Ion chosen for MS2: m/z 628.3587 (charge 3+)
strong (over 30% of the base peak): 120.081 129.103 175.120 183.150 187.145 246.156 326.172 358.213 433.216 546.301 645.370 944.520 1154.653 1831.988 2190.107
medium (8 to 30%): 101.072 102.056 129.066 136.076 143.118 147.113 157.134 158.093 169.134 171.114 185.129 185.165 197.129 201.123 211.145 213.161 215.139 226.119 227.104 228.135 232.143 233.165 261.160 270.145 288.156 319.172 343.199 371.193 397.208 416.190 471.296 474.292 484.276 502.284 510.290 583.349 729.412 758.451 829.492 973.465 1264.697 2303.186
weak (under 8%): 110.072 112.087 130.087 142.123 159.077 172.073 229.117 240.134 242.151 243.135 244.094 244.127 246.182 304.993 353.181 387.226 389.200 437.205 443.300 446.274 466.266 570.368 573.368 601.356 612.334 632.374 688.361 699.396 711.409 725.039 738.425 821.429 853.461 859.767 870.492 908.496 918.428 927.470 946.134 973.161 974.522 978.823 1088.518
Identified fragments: Imm-Q = 101.072; Imm-R-NH3 = 112.087; y1-NH3 = 158.093; y1 = 175.120; a2 = 187.145; b2-H2O = 197.129; b2 = 215.139; y2 = 232.143; int(SSI-H2O) = 270.145; int(SSI) = 288.156; y3 = 319.172; int(PID) = 326.172; b4-H2O = 371.193; int(SSIV) = 387.226; b4 = 389.200; int(PIDA) = 397.208; y4-NH3 = 416.190; y4 = 433.216; a5 = 474.292; b5-H2O = 484.276; b5 = 502.284; int(PIDAI) = 510.290; y5 = 546.301; b6-H2O = 583.349; b6 = 601.356; y6 = 645.370; b7-H2O = 711.409; b7 = 729.412; y7 = 758.451; y8 = 829.492; y9 = 944.520; y11 = 1154.653; y12-H2O = 1264.697
Top candidate: LTSSIVQPIDAIVLNSGR, 0.99
PTMs: none | Calculated monoisotopic mass: 1882.0524 Da | Protein's organism: Bacillus subtilis | Precursor neutral mass: 1882.054 Da

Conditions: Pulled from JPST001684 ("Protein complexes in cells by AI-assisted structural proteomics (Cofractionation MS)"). Species: Bacillus subtilis subsp. subtilis str. 168. Sample details: strain: 168. The peptides result from digestion with trypsin. Acquisition was done on Q Exactive.